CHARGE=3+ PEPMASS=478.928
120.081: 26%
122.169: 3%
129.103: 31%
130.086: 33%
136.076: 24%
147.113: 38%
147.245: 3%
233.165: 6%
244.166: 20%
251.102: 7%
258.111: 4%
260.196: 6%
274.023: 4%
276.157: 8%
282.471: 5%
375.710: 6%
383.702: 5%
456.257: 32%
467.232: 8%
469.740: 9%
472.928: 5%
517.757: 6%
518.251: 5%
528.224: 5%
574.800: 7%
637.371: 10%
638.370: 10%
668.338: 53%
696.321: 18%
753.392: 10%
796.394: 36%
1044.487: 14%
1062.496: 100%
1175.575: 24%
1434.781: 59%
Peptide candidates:
- RLGEPDQHELLK, secure
Modified residues: none | Elemental formula: C62H103N19O20 | Calculated monoisotopic mass: 1433.7627 Da | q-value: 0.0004 | Source protein: DnaJ homolog subfamily C member 13 isoform X1 (LOC113505489, A0A7E5WT66) | Position in protein: 1619-1630 | Taxon: Trichoplusia ni | Precursor neutral mass: 1433.762 Da | Residues whose order the peaks leave open: R1-E4, P5-D6
Identified fragments: 147.113 y1; 260.196 y2; 456.257 b4; 668.338 b6; 796.394 b7; 467.232 b8++; 1062.496 b9; 1175.575 b10; 129.103 y1-H2O; 130.086 y1-NH3; 375.710 y6-NH3++; 1044.487 b9-H2O; 472.928 p-H2O+++

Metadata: Organisms in this study: Spodoptera frugiperda and Trichoplusia ni. Sample details: strain: High Five; material: cells; extract: tryptic peptides, high pH reversed-phase prefractionated; method: MaxQuant Andromeda peak list, HCD FTMS. The digestion used trypsin. Processing: isotope clusters collapsed and converted to charge 1; other peaks left as measured.